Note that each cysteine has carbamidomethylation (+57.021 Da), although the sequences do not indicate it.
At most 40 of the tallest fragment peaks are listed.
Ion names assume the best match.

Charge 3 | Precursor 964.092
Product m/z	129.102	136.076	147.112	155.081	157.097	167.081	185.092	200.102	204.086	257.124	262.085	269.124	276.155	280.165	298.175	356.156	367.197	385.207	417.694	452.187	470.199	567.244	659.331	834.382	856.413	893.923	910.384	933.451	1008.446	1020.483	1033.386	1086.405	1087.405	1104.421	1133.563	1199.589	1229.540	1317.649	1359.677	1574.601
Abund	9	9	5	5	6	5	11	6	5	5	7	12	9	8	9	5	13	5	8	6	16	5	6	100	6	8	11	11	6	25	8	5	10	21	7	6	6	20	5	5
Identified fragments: y1-H2O at 129.102, y1 at 147.112, internal PG at 155.081, a2 at 157.097, b2-H2O at 167.081, b2 at 185.092, internal PGN at 269.124, y2 at 276.155, b3-H2O at 280.165, b3 at 298.175, internal PGNS at 356.156, b4-H2O at 367.197, b4 at 385.207, y8++ at 417.694, internal PGNSN at 470.199, y13++ at 659.331, y8 at 834.382, y18++ at 893.923, y9 at 933.451, y10 at 1020.483, b10 at 1033.386, b11-H2O at 1086.405, b11-NH3 at 1087.405, b11 at 1104.421, y11 at 1133.563, y13 at 1317.649
Putative peptide: SPISDNSGCDAPGNSNPSLSVPSSAESEK
ID confidence: fairly confident
Runners-up: nothing close
PTMs: only the fixed ones
Elemental formula: C115H184N34O51S
Calculated mass: 2889.2570 Da
Neutral mass: 2889.254 Da
Stretches of unproven order: S1-P2, D5-D10, P12-N16, P17-S18, P22-S27

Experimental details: Derived from Homo sapiens. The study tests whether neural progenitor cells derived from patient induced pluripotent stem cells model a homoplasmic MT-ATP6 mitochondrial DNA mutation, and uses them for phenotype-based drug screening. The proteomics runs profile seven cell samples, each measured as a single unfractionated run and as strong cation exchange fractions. Recorded for this sample: method: strong cation exchange fractionation; extract: strong cation exchange peptide fraction; fraction: SCX fraction 2. Peptides were generated by digestion with trypsin. Fragmentation mode: HCD.